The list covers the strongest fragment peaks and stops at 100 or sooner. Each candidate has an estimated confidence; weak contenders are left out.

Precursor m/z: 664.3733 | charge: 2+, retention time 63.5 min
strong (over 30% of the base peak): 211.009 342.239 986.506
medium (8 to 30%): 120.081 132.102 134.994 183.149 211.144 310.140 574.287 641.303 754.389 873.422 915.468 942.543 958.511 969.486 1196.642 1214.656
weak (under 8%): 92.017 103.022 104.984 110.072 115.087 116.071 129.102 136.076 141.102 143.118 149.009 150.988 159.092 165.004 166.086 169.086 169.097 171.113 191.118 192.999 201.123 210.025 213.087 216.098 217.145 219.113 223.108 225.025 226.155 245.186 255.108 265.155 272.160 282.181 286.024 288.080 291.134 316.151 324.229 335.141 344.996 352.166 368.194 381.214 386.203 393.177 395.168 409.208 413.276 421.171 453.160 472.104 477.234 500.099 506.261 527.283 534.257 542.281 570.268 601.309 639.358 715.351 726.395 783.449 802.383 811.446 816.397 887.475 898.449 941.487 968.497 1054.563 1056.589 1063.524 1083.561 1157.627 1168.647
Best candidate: IGTNPRFEAPLL (99%)
Formula: C61H98N16O17; Error: +1.9 ppm; Bonds covered: 9 of 11; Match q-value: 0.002; Protein's organism: Tenebrio molitor; Neutral mass: 1326.732 Da
Fragment assignments: [(132.102, "y1"), (245.186, "y2"), (342.239, "y3"), (413.276, "y4"), (942.543, "y8"), (1056.589, "y9"), (1157.627, "y10"), (1214.656, "y11"), (171.113, "b2"), (272.160, "b3"), (386.203, "b4"), (639.358, "b6"), (915.468, "b8"), (986.506, "b9"), (1083.561, "b10"), (542.281, "b10 2+"), (1196.642, "b11"), (324.229, "y3-H2O"), (368.194, "b4-H2O"), (898.449, "b8-NH3"), (968.497, "b9-H2O"), (969.486, "b9-NH3"), (143.118, "a2"), (887.475, "a8"), (958.511, "a9"), (1168.647, "a11"), (141.102, "internal AP-CO"), (169.097, "internal AP"), (183.149, "internal PL-CO"), (211.144, "internal PL"), (216.098, "internal TN"), (282.181, "internal APL"), (601.309, "internal PRFEA"), (120.081, "Imm-F")]

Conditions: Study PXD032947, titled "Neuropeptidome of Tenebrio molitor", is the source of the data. Origin (species): Tenebrio molitor. Peptidomic survey of neuropeptides, neuropeptide-like peptides and protein hormones in the central nervous system of the mealworm beetle, combining transcriptome-based precursor prediction with mass spectrometry. This deposited run is a nanoLC-MS/MS analysis of a nervous tissue extract for peptide identification, without experimental groups. Which protease was used? None; the peptides were measured undigested. MS used: Q Exactive.